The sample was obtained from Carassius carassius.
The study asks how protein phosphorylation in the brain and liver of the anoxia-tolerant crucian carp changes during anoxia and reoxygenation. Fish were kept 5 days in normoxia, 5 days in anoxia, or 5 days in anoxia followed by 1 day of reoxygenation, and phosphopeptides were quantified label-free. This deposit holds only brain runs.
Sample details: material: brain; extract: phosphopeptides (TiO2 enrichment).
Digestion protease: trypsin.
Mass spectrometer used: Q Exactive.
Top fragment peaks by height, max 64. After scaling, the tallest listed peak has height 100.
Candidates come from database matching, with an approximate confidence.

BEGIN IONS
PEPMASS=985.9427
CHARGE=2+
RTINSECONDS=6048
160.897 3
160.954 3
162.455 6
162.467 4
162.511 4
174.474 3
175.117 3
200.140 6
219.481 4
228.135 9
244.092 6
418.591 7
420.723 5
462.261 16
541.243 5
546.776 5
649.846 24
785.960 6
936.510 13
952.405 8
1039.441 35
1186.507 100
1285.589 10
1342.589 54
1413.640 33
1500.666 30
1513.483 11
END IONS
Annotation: 175.117 = y1, 200.140 = a2, 228.135 = b2, 244.092 = internal NE, 462.261 = y4, 952.405 = y8, 1039.441 = y9, 1186.507 = y10, 1285.589 = y11, 1342.589 = y12, 1413.640 = y13, 1500.666 = y14
Leading candidate: NLNESAGVFSMDEDSLSR (confidence 99%)
PTMs: none | Theoretical neutral mass: 1969.8687 Da | Precursor error: +1.1 ppm | Matched intensity: 75% | Bond coverage: 10 of 17 | Measured neutral mass: 1969.871 Da